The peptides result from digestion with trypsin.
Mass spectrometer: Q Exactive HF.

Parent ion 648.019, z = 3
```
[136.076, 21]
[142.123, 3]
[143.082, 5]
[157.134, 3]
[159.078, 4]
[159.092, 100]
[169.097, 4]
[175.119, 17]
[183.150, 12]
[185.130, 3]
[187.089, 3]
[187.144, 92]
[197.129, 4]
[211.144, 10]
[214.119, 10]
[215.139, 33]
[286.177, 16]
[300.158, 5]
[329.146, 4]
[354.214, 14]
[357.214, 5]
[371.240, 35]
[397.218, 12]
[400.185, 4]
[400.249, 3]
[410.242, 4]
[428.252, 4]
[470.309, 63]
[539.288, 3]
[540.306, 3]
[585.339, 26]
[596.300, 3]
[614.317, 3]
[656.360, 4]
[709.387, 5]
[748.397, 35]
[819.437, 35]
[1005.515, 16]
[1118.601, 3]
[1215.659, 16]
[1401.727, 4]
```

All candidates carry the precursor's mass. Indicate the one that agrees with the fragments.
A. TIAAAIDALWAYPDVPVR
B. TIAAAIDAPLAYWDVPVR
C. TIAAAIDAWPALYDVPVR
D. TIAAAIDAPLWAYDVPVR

D, that is, TIAAAIDAPLWAYDVPVR. b and y ion matches: 11 for A, 13 for B, 12 for C and 15 for D.

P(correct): 0.99
Identified fragments: 136.08 [Y immonium]; 143.08 [int. AA]; 157.13 [int. IA-CO]; 159.09 [W immonium]; 169.10 [int. AP]; 175.12 [y1]; 183.15 [int. PL-CO]; 185.13 [int. IA]; 187.14 [a2]; 197.13 [b2-H2O]; 211.14 [int. PL]; 214.12 [int. AAA]; 215.14 [b2]; 286.18 [b3]; 300.16 [int. AID]; 354.21 [y3-NH3]; 357.21 [b4]; 371.24 [y3]; 410.24 [b5-H2O]; 428.25 [b5]; 470.31 [y4]; 585.34 [y5]; 656.36 [b7]; 709.39 [b8-H2O]; 748.40 [y6]; 819.44 [y7]; 1005.52 [y8]; 1118.60 [y9]; 1215.66 [y10]; 1401.73 [y12]